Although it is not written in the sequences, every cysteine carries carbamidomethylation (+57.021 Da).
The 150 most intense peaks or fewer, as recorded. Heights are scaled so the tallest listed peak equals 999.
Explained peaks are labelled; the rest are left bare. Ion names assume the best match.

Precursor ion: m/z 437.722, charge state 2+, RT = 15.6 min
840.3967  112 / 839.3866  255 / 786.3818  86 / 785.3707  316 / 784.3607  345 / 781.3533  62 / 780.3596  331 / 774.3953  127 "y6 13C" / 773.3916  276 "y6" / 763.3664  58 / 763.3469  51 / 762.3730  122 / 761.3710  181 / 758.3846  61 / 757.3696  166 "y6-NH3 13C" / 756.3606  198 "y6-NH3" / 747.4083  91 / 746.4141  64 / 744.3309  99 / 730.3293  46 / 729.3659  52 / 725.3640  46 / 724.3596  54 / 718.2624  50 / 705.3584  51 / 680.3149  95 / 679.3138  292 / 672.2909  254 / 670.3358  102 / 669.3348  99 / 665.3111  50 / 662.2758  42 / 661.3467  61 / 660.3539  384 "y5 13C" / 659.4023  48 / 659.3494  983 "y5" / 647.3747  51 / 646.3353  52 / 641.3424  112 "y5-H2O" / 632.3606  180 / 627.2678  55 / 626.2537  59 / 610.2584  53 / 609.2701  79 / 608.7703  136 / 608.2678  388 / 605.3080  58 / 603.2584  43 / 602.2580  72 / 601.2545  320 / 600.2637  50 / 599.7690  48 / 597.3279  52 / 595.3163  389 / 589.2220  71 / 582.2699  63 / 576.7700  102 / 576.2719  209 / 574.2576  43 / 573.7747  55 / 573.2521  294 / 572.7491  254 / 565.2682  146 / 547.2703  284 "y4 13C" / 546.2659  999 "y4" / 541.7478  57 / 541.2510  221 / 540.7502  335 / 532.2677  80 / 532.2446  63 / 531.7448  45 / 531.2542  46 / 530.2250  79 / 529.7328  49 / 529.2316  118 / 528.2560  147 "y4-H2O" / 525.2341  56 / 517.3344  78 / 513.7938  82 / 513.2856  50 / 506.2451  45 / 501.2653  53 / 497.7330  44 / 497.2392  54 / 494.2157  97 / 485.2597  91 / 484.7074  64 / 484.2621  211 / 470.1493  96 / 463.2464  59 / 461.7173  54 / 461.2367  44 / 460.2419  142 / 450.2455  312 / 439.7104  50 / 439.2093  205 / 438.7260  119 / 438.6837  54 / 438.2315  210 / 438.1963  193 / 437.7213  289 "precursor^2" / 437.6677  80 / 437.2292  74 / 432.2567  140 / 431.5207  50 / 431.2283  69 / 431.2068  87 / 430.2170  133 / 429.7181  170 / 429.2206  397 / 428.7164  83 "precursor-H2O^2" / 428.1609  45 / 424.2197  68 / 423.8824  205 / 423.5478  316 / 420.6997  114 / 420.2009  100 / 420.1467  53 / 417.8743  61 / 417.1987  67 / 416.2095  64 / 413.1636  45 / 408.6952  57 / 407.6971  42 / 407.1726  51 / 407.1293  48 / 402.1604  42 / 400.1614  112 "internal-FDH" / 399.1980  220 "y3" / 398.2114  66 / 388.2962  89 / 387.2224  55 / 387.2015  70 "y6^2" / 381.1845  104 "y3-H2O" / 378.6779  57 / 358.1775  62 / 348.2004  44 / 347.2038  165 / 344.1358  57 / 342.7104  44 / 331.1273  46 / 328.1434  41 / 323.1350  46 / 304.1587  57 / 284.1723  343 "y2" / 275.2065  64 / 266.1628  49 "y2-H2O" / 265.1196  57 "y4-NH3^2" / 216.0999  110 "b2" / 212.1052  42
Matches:
1) TNIFDHK [confident, 98%]
Modifications: none | Chemical formula: C39H59N11O12 | Calculated monoisotopic mass: 873.4345 Da | Matched intensity: 27% | Bonds covered: 5 of 6 | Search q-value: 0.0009 | Precursor neutral mass: 873.429 Da | Stretches of unproven order: H6-K7

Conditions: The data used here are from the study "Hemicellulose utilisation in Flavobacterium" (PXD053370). Species of origin: Flavobacterium sp. F52. Cultures harvested at mid-late growth, lysed by boiling in LDS buffer, single SDS-PAGE gel band excised, reduced/alkylated, trypsin digested; nanoLC-ESI-MS/MS on Orbitrap Fusion, 60 min gradient, 25 cm column; MaxQuant LFQ. Experimental condition: strain: DSM2064 (UW101); material: whole cells; medium: minimal A medium with xyloglucan. The proteins were cleaved with trypsin. The mass spectrometer was Orbitrap Fusion.